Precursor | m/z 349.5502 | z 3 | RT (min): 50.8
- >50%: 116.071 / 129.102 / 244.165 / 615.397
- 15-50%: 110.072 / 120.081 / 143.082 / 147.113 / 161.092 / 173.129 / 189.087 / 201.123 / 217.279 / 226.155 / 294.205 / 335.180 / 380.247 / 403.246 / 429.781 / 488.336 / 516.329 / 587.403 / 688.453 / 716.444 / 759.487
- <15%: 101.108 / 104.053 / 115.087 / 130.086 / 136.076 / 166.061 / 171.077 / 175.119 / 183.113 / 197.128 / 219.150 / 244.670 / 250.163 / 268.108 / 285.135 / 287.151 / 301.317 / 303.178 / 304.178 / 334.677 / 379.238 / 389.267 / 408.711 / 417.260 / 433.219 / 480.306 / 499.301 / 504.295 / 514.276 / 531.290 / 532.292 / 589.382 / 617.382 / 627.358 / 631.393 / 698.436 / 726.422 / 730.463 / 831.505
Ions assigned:
147.113	y1 +K
244.165	y2 +P
759.487	y6
380.247	y6^2+
429.781	y7^2+ +V
480.306	y8^2+ +T
189.087	b2 +ST
129.102	y1-H2O
130.086	y1-NH3
226.155	y2-H2O
171.077	b2-H2O
161.092	a2
403.246	internal-VFR
417.260	internal-FRI
504.295	internal-TVFR
516.329	internal-VFRI
101.108	Imm-K
120.081	Imm-F
Peptide call: STVFRIVPK (prob. 0.99)
Mods: none
Formula: C49H83N13O12
Monoisotopic mass: 1045.6284 Da
Matched intensity: 43%
From protein: Diacylglycerol kinase eta (Dgkh, D3YXJ0)
Order taken from the database: F4-V7

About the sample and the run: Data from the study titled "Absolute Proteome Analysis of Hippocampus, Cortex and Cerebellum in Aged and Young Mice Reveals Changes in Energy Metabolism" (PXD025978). Sample from Mus musculus. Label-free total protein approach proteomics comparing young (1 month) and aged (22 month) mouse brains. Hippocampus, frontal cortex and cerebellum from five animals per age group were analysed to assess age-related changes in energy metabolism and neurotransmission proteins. The proteins had been digested by trypsin. The measurements used Q Exactive HF as the mass spectrometer and HCD for fragmentation.